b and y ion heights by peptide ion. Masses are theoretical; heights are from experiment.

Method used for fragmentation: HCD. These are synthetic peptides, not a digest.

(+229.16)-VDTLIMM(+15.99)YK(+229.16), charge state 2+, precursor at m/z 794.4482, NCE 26
mz:329.239 ab:440 [b1]
mz:376.276 ab:400 [y1]
mz:444.266 ab:1000 [b2]
mz:539.339 ab:240 [y2]
mz:545.313 ab:200 [b3]
mz:658.397 ab:440 [b4]
mz:686.374 ab:150 [y3]
mz:771.481 ab:590 [b5]
mz:817.415 ab:420 [y4]
mz:902.522 ab:270 [b6]
mz:930.499 ab:260 [y5]
mz:1043.583 ab:110 [y6]
mz:1049.557 ab:150 [b7]
mz:1144.631 ab:470 [y7]
mz:1212.621 ab:120 [b8]
mz:1259.658 ab:290 [y8]

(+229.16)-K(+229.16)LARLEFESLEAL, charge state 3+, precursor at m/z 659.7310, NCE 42
mz:132.102 ab:990 [y1]
mz:203.139 ab:510 [y2]
mz:294.218 ab:180 [b1²⁺]
mz:350.760 ab:180 [b2²⁺]
mz:386.278 ab:50 [b3²⁺]
mz:464.329 ab:140 [b4²⁺]
mz:520.871 ab:50 [b5²⁺]
mz:585.392 ab:410 [b6²⁺]
mz:587.428 ab:180 [b1]
mz:658.926 ab:170 [b7²⁺]
mz:700.512 ab:50 [b2]
mz:723.448 ab:1000 [b8²⁺]
mz:766.964 ab:930 [b9²⁺]
mz:771.549 ab:30 [b3]
mz:823.506 ab:150 [b10²⁺]
mz:888.027 ab:170 [b11²⁺]
mz:1532.920 ab:20 [b9]

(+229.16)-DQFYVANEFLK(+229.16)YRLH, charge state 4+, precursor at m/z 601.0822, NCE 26
mz:156.077 ab:71 [y1]
mz:269.161 ab:10 [y2]
mz:402.583 ab:10 [y7³⁺]
mz:425.262 ab:10 [y3]
mz:445.598 ab:10 [y8³⁺]
mz:473.256 ab:202 [b2]
mz:483.612 ab:81 [y9³⁺]
mz:507.291 ab:192 [y10³⁺]
mz:529.837 ab:121 [y6²⁺]
mz:540.314 ab:101 [y11³⁺]
mz:588.325 ab:30 [y4]
mz:594.668 ab:30 [y12³⁺]
mz:603.371 ab:354 [y7²⁺]
mz:620.324 ab:778 [b3]
mz:667.893 ab:192 [y8²⁺]
mz:711.723 ab:20 [b13³⁺]
mz:724.914 ab:667 [y9²⁺]
mz:749.417 ab:61 [b14³⁺]
mz:760.433 ab:1000 [y10²⁺]
mz:783.387 ab:606 [b4]
mz:809.967 ab:384 [y11²⁺]
mz:882.456 ab:182 [b5]
mz:891.499 ab:61 [y12²⁺]
mz:953.493 ab:61 [b6]

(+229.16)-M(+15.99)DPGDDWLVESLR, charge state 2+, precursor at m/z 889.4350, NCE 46
mz:175.119 ab:1000 [y1]
mz:288.203 ab:190 [y2]
mz:375.235 ab:600 [y3]
mz:377.206 ab:30 [b1]
mz:492.233 ab:110 [b2]
mz:504.278 ab:130 [y4]
mz:603.346 ab:120 [y5]
mz:646.307 ab:10 [b4]
mz:716.430 ab:100 [y6]
mz:761.334 ab:30 [b5]
mz:876.361 ab:140 [b6]
mz:902.509 ab:730 [y7]
mz:1017.536 ab:270 [y8]
mz:1062.440 ab:30 [b7]
mz:1132.563 ab:30 [y9]
mz:1189.585 ab:40 [y10]
mz:1286.638 ab:410 [y11]

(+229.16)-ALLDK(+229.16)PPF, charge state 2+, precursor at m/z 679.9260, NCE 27
mz:263.139 ab:30 [y2]
mz:301.207 ab:220 [b1]
mz:360.192 ab:470 [y3]
mz:414.291 ab:210 [b2]
mz:500.334 ab:540 [b5²⁺]
mz:527.375 ab:200 [b3]
mz:548.860 ab:280 [b6²⁺]
mz:597.387 ab:30 [b7²⁺]
mz:642.402 ab:1000 [b4]
mz:717.450 ab:930 [y4]
mz:832.477 ab:160 [y5]
mz:945.561 ab:150 [y6]
mz:999.660 ab:300 [b5]
mz:1058.645 ab:130 [y7]

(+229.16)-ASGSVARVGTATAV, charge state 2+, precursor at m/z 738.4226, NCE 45
mz:118.086 ab:130 [y1]
mz:189.123 ab:210 [y2]
mz:290.171 ab:40 [y3]
mz:301.207 ab:630 [b1]
mz:388.239 ab:230 [b2]
mz:429.753 ab:210 [b7²⁺]
mz:445.261 ab:190 [b3]
mz:507.798 ab:20 [b9²⁺]
mz:519.277 ab:20 [y6]
mz:532.293 ab:780 [b4]
mz:558.322 ab:80 [b10²⁺]
mz:593.841 ab:60 [b11²⁺]
mz:618.346 ab:20 [y7]
mz:631.361 ab:1000 [b5]
mz:644.365 ab:70 [b12²⁺]
mz:679.883 ab:30 [b13²⁺]
mz:702.398 ab:410 [b6]
mz:774.447 ab:70 [y8]
mz:845.484 ab:80 [y9]
mz:858.500 ab:30 [b7]
mz:944.552 ab:40 [y10]
mz:1031.584 ab:50 [y11]
mz:1088.606 ab:80 [y12]
mz:1115.637 ab:20 [b10]
mz:1175.638 ab:200 [y13]

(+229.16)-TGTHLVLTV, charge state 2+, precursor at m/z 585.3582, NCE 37
mz:110.071 ab:70 [imm. H]
mz:219.134 ab:60 [y2]
mz:313.677 ab:1000 [b4²⁺]
mz:370.219 ab:630 [b5²⁺]
mz:419.753 ab:180 [b6²⁺]
mz:420.253 ab:80 [y8²⁺]
mz:476.295 ab:20 [b7²⁺]
mz:489.287 ab:90 [b3]
mz:626.346 ab:220 [b4]
mz:739.430 ab:50 [b5]
mz:838.498 ab:20 [b6]

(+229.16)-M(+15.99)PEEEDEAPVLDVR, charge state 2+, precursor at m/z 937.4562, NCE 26
mz:175.119 ab:90 [y1]
mz:274.187 ab:1000 [y2]
mz:377.206 ab:440 [b1]
mz:389.214 ab:20 [y3]
mz:502.298 ab:20 [y4]
mz:603.301 ab:40 [b3]
mz:698.420 ab:70 [y6]
mz:732.344 ab:40 [b4]
mz:749.357 ab:40 [y13²⁺]
mz:769.457 ab:130 [y7]
mz:861.386 ab:30 [b5]
mz:898.499 ab:230 [y8]
mz:976.413 ab:140 [b6]
mz:1013.526 ab:50 [y9]
mz:1105.456 ab:80 [b7]
mz:1142.569 ab:50 [y10]
mz:1176.493 ab:120 [b8]
mz:1271.611 ab:50 [y11]
mz:1372.614 ab:20 [b10]
mz:1485.698 ab:20 [b11]
mz:1497.707 ab:390 [y13]
mz:1600.725 ab:280 [b12]
mz:1699.793 ab:20 [b13]

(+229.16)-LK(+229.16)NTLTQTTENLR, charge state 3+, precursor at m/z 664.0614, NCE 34
mz:175.119 ab:650 [y1]
mz:288.203 ab:110 [y2]
mz:343.254 ab:190 [b1]
mz:350.760 ab:230 [b2²⁺]
mz:402.246 ab:400 [y3]
mz:407.781 ab:330 [b3²⁺]
mz:458.305 ab:1000 [b4²⁺]
mz:514.847 ab:880 [b5²⁺]
mz:531.289 ab:100 [y4]
mz:565.371 ab:600 [b6²⁺]
mz:629.400 ab:510 [b7²⁺]
mz:632.336 ab:200 [y5]
mz:679.924 ab:320 [b8²⁺]
mz:700.512 ab:20 [b2]
mz:730.448 ab:140 [b9²⁺]
mz:733.384 ab:310 [y6]
mz:794.969 ab:220 [b10²⁺]
mz:814.555 ab:30 [b3]
mz:824.465 ab:200 [y12²⁺]
mz:851.991 ab:220 [b11²⁺]
mz:861.442 ab:210 [y7]
mz:908.533 ab:180 [b12²⁺]
mz:915.603 ab:20 [b4]
mz:962.490 ab:410 [y8]
mz:1028.687 ab:30 [b5]
mz:1075.574 ab:120 [y9]
mz:1129.734 ab:20 [b6]
mz:1176.622 ab:40 [y10]
mz:1290.665 ab:50 [y11]

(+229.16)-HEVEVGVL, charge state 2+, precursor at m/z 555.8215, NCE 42
mz:132.102 ab:150 [y1]
mz:231.170 ab:100 [y2]
mz:362.695 ab:540 [b4²⁺]
mz:367.229 ab:410 [b1]
mz:412.229 ab:50 [b5²⁺]
mz:440.740 ab:30 [b6²⁺]
mz:496.272 ab:1000 [b2]
mz:595.340 ab:520 [b3]
mz:724.383 ab:970 [b4]
mz:823.451 ab:180 [b5]
mz:880.473 ab:400 [b6]

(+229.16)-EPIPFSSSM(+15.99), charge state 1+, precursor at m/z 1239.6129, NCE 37
mz:166.053 ab:40 [y1]
mz:253.085 ab:60 [y2]
mz:340.117 ab:20 [y3]
mz:359.213 ab:950 [b1]
mz:427.149 ab:30 [y4]
mz:456.266 ab:1000 [b2]
mz:569.350 ab:800 [b3]
mz:574.218 ab:20 [y5]
mz:666.402 ab:30 [b4]
mz:671.271 ab:110 [y6]
mz:813.471 ab:90 [b5]
mz:900.503 ab:60 [b6]
mz:987.535 ab:20 [b7]